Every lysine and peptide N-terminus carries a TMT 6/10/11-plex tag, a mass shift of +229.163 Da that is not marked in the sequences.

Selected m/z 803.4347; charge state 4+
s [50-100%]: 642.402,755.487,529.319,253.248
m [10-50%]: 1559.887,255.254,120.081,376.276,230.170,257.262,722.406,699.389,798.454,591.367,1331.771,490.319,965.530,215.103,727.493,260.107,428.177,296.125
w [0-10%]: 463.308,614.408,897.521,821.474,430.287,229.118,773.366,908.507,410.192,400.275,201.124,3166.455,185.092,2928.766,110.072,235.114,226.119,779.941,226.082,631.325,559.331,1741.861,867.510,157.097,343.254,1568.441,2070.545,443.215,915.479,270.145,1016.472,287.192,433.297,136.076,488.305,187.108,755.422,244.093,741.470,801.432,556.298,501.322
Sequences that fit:
  GLELIPSENFTSLSVMQAVGSVMTNK - fairly confident, 90%
Mods: only the fixed ones
Calculated mass: 3209.7082 Da
Precursor mass error: +0.5 ppm
Explained intensity: 55%
Cleavages seen: 12 of 25
Precursor neutral mass: 3209.710 Da
Order taken from the database: P6-V19
Peak identities:
| m/z | ion |
|---|---|
| 376.276 | y1+ +K |
| 490.319 | y2+ +N |
| 591.367 | y3+ +T |
| 722.406 | y4+ +M |
| 821.474 | y5+ +V |
| 908.507 | y6+ +S |
| 965.530 | y7+ +G |
| 287.192 | b1+ +G |
| 400.275 | b2+ +L |
| 529.319 | b3+ +E |
| 642.402 | b4+ +L |
| 755.487 | b5+ +I |
| 501.322 | a3+ |
| 614.408 | a4+ |
| 727.493 | a5+ |
| 157.097 | internal-VG |
| 185.092 | internal-PS |
| 187.108 | internal-SV |
| 201.124 | internal-SL |
| 226.082 | internal-EN-H2O |
| 244.093 | internal-EN |
| 260.107 | internal-MQ |
| 428.177 | internal-PSEN |
| 120.081 | immonium F |
| 230.170 | tag ion |

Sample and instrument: Species sampled: Lathyrus oleraceus subsp. oleraceus. Recorded for this sample: material: seed protein isolate. Digestion of the proteins employed trypsin. Spectrometer: Q Exactive.